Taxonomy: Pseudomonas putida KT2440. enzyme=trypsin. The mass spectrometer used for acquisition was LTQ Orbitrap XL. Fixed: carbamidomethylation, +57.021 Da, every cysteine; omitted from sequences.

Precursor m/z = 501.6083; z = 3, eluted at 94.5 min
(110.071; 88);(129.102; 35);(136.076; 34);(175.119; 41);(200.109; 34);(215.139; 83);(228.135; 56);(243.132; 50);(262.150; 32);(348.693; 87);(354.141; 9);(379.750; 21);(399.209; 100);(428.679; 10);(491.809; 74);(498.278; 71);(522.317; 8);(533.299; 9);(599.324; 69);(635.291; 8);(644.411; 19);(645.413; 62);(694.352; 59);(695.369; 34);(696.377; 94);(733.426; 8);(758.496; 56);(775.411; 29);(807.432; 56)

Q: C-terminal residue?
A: That is arginine (R).

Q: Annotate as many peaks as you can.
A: 110.071 -> imm. H, 175.119 -> y1, 200.109 -> y3++, 228.135 -> b3, 262.150 -> y2, 348.693 -> y6++, 354.141 -> internal-HTD, 399.209 -> y3, 498.278 -> y4, 599.324 -> y5, 694.352 -> b7, 696.377 -> y6, 807.432 -> b8

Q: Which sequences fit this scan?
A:
1. GGLLHTDLPTVHSR - 0.99

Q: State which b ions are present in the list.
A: b3, b7 and b8.

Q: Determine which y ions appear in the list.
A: y1, y2, y3, y4, y5 and y6.

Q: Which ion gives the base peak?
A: The signal at m/z 399.209 corresponds to y3, namely the last 3 residues (HSR), charge 1+.

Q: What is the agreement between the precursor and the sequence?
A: The m/z should be 501.6073 in theory, so the error is +2.0 ppm.